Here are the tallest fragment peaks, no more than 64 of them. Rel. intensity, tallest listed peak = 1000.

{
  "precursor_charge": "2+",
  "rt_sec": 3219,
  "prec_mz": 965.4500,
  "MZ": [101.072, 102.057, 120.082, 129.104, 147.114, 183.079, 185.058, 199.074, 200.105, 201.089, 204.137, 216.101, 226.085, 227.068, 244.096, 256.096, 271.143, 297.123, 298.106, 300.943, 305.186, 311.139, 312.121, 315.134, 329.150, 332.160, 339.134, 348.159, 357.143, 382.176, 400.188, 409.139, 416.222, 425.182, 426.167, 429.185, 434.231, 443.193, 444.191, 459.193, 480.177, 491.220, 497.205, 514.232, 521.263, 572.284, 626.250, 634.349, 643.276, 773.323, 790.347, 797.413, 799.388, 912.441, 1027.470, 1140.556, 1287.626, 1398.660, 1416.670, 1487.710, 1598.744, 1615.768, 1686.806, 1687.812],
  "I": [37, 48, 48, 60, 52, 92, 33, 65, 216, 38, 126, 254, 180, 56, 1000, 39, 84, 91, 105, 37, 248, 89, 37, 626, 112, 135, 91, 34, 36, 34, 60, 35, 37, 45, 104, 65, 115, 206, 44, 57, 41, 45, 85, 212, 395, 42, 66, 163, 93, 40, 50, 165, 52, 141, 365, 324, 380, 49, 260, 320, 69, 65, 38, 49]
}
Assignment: NEAQAEFLDDYLSETGK
Match probability: 99%
Mass error: +11.1 ppm; Backbone bonds with an ion: 15 of 16; Precursor neutral mass: 1928.885 Da; Order taken from the database: N1-E2
Fragment annotation:
imm(Q): 101.072
imm(E): 102.057
imm(F): 120.082
y1-H2O: 129.104
y1: 147.114
EA-H2O internal: 183.079
AQ internal: 200.105
EA internal: 201.089
y2: 204.137
a2: 216.101
b2-H2O: 226.085
b2-NH3: 227.068
b2: 244.096
AQA internal: 271.143
b3-H2O: 297.123
b3-NH3: 298.106
y3: 305.186
EAQ-H2O internal: 311.139
b3: 315.134
EAQ internal: 329.150
AEF internal: 348.159
EAQA internal: 400.188
y4-H2O: 416.222
b4-H2O: 425.182
b4-NH3: 426.167
y4: 434.231
b4: 443.193
FLDD internal: 491.220
b5-NH3: 497.205
b5: 514.232
y5: 521.263
b6-NH3: 626.250
y6: 634.349
b6: 643.276
b7-NH3: 773.323
b7: 790.347
y7: 797.413
y14-H2O²⁺: 799.388
y8: 912.441
y9: 1027.470
y10: 1140.556
y11: 1287.626
y12-H2O: 1398.660
y12: 1416.670
y13: 1487.710
y14-NH3: 1598.744
y14: 1615.768
y15: 1686.806
y15 isotope: 1687.812

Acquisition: Five meat-spoiling bacteria (Brochothrix thermosphacta and four lactic acid bacteria of the genera Carnobacterium and Leuconostoc) were grown in a meat simulation medium under constant aeration with air, 100% N2, 30% CO2/70% O2 or 30% CO2/70% N2. The study asks how oxygen and carbon dioxide reshape each species' proteome, using label-free quantitative proteomics of exponential-phase cells from triplicate cultures. The protein sample was treated with trypsin for digestion. Spectra were recorded on Q Exactive HF-X using HCD fragmentation.